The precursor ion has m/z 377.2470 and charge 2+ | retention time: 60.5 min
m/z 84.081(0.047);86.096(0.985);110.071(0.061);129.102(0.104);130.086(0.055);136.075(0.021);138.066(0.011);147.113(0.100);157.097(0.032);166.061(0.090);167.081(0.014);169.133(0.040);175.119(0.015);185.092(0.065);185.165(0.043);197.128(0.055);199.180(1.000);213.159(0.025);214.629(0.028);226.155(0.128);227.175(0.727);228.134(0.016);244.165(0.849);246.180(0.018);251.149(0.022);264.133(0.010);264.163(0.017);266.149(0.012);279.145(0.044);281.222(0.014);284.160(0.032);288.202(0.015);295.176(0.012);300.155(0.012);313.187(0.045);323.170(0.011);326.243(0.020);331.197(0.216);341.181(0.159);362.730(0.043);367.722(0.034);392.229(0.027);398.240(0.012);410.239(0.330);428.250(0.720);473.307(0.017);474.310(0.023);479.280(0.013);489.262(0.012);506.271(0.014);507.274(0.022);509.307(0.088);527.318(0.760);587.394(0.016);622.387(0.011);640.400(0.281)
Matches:
- ILVPSPK: 99%
Modified residues: none
Error: -0.2 ppm
Backbone bonds with an ion: 6 of 6
Residues whose order the peaks leave open: none
Fragment assignments: 84.081 Imm-K-NH3 | 86.096 Imm-L/I | 129.102 y1-H2O | 130.086 y1-NH3 | 147.113 y1 | 157.097 int(PS-CO) | 167.081 int(PS-H2O) | 169.133 int(VP-CO) | 185.092 int(PS) | 185.165 int(LV-CO) | 197.128 int(VP) | 199.180 a2 | 213.159 int(LV) | 214.629 y4²⁺ | 226.155 y2-H2O | 227.175 b2 | 244.165 y2 | 264.163 y5²⁺ | 266.149 int(VPS-H2O) | 284.160 int(VPS) | 313.187 y3-H2O | 326.243 b3 | 331.197 y3 | 410.239 y4-H2O | 428.250 y4 | 509.307 y5-H2O | 527.318 y5 | 622.387 y6-H2O | 640.400 y6

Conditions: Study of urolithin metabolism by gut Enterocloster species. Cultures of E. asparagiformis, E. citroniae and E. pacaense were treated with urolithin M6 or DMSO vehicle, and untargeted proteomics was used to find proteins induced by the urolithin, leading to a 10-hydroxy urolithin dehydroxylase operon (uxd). Sample details: material: cell lysate; treatment: vehicle (DMSO); time: 4 h. Digestion enzyme: trypsin. The spectra were recorded on Orbitrap Fusion.